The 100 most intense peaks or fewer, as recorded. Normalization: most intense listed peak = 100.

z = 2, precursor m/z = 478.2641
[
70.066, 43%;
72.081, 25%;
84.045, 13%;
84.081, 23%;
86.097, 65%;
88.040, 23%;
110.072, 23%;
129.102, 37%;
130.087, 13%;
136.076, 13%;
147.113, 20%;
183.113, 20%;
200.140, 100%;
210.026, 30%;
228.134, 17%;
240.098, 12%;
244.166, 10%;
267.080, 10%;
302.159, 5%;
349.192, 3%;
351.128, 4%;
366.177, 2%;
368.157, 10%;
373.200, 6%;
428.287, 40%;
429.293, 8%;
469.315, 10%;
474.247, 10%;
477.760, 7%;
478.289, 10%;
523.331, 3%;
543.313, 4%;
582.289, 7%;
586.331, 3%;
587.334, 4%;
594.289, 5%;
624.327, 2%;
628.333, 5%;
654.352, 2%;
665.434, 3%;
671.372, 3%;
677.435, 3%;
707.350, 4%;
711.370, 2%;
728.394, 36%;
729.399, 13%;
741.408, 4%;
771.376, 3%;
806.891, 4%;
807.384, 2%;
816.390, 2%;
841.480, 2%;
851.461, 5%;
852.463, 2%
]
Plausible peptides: {"NLGQDPALK": "99%"}
Mods: none; Chemical formula: C41H70N12O14; Monoisotopic mass: 954.5134 Da; Precursor mass error: +0.2 ppm; Matched intensity: 63%; Source protein: SKA complex subunit 1 (Ska1, Q9CPV1); Residues: 27-35; Species: Mus musculus; Precursor neutral mass: 954.514 Da; Order taken from the database: P6-L8
Annotated peaks:
mz,ion
70.066,immonium P
84.045,immonium Q-NH3
84.081,immonium K-NH3
86.097,immonium L/I
88.040,immonium D
129.102,y1-H2O
130.087,y1-NH3
147.113,y1
200.140,a2
228.134,b2
428.287,y4
429.293,y4 isotope
543.313,y5
654.352,y6-NH3
671.372,y6
711.370,y7-NH3
728.394,y7
729.399,y7 isotope
841.480,y8

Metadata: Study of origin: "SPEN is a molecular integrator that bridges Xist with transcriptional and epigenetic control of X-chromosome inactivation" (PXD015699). The sample was sourced from Mus musculus. The sample: material: nuclear extract; extract: GFP-trap immunoprecipitate. The peptides result from digestion with trypsin. Instrument: Q Exactive HF-X; fragmentation: HCD.